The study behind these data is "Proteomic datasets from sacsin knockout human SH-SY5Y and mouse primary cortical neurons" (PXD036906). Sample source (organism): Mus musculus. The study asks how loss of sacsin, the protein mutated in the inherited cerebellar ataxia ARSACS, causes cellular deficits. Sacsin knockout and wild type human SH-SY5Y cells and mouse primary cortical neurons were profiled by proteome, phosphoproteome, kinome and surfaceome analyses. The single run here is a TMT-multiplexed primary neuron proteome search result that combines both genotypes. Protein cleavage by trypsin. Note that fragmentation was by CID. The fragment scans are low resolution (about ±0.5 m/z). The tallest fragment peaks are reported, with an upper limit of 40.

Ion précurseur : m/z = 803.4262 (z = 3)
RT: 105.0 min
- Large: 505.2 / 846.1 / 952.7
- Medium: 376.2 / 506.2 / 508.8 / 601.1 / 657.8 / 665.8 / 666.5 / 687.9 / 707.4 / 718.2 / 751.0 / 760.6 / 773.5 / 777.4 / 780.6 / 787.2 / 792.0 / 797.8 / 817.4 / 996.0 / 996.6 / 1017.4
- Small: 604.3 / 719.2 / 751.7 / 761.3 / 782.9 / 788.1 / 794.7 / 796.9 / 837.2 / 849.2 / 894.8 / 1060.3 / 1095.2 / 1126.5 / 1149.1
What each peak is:
mz,ion
376.2,y(1) +K[TMT6plex]
604.3,y(3) +VE
718.2,y(4) +N
817.4,y(5) +V
1060.3,y(8) +DGA
780.6,y(13) 2+
849.2,b(5)
760.6,b(12) 2+
846.1,b(14) 2+ +AV
665.8,b(10)-H2O 2+
787.2,b(13)-H2O 2+
505.2,y(2) or b(2)
952.7,y(16) 2+ or b(16) 2+
719.2,y(4) isotope
Interpretation: [TMT6plex]-QFSEQGLESIDGAVNVEK[TMT6plex]
Estimated confidence: 99%
Other candidates: none found
Calculated monoisotopic mass: 2407.2637 Da | Share of listed intensity explained: 52% | Bonds covered: 7 of 17 | Species: Mus musculus | Order not fixed by the main ion series: Q1-Q5, G6-I10, D11-G12, V16-E17